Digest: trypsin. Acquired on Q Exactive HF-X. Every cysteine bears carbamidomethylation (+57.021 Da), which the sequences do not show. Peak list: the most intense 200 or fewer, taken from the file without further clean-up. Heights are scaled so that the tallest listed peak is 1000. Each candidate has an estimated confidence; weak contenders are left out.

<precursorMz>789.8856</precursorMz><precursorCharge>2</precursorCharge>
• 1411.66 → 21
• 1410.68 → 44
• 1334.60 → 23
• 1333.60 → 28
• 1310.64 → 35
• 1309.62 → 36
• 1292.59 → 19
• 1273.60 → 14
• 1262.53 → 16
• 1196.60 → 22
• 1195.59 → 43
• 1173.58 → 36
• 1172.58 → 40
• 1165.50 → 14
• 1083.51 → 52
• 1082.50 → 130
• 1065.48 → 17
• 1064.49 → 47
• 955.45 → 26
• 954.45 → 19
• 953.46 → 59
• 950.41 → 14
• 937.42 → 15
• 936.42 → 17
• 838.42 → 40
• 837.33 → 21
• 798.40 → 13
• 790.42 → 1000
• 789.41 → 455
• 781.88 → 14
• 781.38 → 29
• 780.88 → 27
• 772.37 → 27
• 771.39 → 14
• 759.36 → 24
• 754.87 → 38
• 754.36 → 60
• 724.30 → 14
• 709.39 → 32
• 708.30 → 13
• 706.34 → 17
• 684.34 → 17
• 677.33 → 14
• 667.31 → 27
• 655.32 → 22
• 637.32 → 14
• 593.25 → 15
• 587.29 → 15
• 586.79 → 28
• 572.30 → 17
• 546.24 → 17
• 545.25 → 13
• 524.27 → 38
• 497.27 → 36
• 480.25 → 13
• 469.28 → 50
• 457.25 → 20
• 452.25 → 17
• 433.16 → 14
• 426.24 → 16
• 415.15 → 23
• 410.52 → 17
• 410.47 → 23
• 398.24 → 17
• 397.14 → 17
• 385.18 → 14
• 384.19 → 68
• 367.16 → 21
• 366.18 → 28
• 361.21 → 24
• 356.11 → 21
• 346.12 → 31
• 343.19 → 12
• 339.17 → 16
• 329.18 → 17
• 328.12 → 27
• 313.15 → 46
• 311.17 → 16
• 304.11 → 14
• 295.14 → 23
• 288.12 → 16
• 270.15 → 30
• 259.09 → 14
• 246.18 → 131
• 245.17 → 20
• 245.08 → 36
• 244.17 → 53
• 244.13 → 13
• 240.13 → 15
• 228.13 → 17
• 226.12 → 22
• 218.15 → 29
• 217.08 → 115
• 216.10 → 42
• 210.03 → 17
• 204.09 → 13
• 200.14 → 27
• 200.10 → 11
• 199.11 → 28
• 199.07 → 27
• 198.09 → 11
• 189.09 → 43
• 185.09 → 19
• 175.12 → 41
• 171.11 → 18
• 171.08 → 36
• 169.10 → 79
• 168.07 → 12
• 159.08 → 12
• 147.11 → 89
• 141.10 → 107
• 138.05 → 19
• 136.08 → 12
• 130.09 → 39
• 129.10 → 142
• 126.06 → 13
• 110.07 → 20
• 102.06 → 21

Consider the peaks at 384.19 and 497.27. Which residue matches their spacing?
Delta = 113.08; match: leucine or isoleucine (L/I) (residue mass 113.08).

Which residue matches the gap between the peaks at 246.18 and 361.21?
The difference is 115.03, which corresponds to aspartate (D), residue mass 115.03.

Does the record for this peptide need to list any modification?
No.

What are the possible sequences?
{"APTNIEDEGKYDVK": "99%"}

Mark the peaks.
129.10 → y1-18
246.18 → y2
1082.50 → y9
217.08 → internal ED-28
141.10 → a2
147.11 → y1
169.10 → b2
384.19 → b4
754.36 → y13^2+
953.46 → y8
1083.51 → y9 isotope
469.28 → a5
1064.49 → y9-18
313.15 → internal PTN
1410.68 → y12
1195.59 → y10
216.10 → internal TN
838.42 → y7
130.09 → y1-17
754.87 → y13^2+ isotope
524.27 → y4
1309.62 → y11
245.08 → internal ED
497.27 → b5
709.39 → y6
270.15 → b3
781.38 → p-17^2+
1333.60 → b12
199.11 → internal PT
366.18 → b4-18
200.14 → internal NI-28
780.88 → p-18^2+
361.21 → y3
1334.60 → b12 isotope
295.14 → internal PTN-18
655.32 → y11^2+
102.06 → imm E
367.16 → b4-17
1292.59 → y11-17
954.45 → y8 isotope
171.11 → internal PT-28
228.13 → internal NI
329.18 → internal TNI
426.24 → internal PTNI
311.17 → internal TNI-18
781.88 → p-17^2+ isotope
480.25 → b5-17
136.08 → imm Y
198.09 → internal TN-18